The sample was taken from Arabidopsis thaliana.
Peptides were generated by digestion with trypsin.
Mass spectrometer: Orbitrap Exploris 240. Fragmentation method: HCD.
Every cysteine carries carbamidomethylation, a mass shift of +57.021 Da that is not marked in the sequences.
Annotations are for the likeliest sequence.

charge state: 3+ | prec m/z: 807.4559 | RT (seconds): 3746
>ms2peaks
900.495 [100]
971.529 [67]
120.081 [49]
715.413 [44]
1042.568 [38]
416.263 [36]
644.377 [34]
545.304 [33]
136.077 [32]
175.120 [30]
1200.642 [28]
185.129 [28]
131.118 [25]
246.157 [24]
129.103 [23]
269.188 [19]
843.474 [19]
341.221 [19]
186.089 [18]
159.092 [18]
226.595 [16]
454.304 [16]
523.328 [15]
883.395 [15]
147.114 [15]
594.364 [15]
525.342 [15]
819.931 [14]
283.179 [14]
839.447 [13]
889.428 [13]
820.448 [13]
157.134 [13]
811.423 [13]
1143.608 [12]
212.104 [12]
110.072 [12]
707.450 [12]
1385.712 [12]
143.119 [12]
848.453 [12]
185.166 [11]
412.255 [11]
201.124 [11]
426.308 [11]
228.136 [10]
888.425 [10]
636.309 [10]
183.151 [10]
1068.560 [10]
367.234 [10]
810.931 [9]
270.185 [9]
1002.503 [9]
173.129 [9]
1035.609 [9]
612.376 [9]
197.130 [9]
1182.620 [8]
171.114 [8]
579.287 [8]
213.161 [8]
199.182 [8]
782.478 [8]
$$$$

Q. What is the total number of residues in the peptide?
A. Residues: 27.

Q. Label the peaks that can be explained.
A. 143.119 [internal AV-CO], 157.134 [a2], 171.114 [internal AV], 173.129 [internal SI-CO], 175.120 [y1], 185.129 [b2], 186.089 [internal GQ], 201.124 [internal SI], 212.104 [internal GPG], 228.136 [internal AVG], 246.157 [y2], 341.221 [b4], 416.263 [y4], 426.308 [a5], 454.304 [b5], 525.342 [b6], 545.304 [y5], 594.364 [b7-H2O], 612.376 [b7], 644.377 [y6], 707.450 [b8-H2O], 715.413 [y7], 782.478 [b9], 810.931 [y18-H2O++], 811.423 [y18-NH3++], 819.931 [y18++], 839.447 [y19-H2O++], 843.474 [y8], 848.453 [y19++], 900.495 [y9], 971.529 [y10], 1035.609 [b12], 1042.568 [y11], 1143.608 [y12], 1182.620 [y13-H2O], 1200.642 [y13], 1385.712 [y15]

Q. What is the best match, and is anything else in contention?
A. LAVGLASIGPGVGQGTAAGQAVEGIAR
P(correct): 99%

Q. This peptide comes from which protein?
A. ATP synthase subunit c, chloroplastic (atpH, P56760), residues 15 to 41 (other genes whose proteins hold it: 1).

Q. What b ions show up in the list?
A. b2, b4, b5, b6, b7, b9 and b12.

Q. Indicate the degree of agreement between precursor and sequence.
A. We calculate m/z 807.4467, so the error is +11.4 ppm.

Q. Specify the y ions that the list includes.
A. y1, y2, y4, y5, y6, y7, y8, y9, y10, y11, y12, y13, y15, y18 and y19.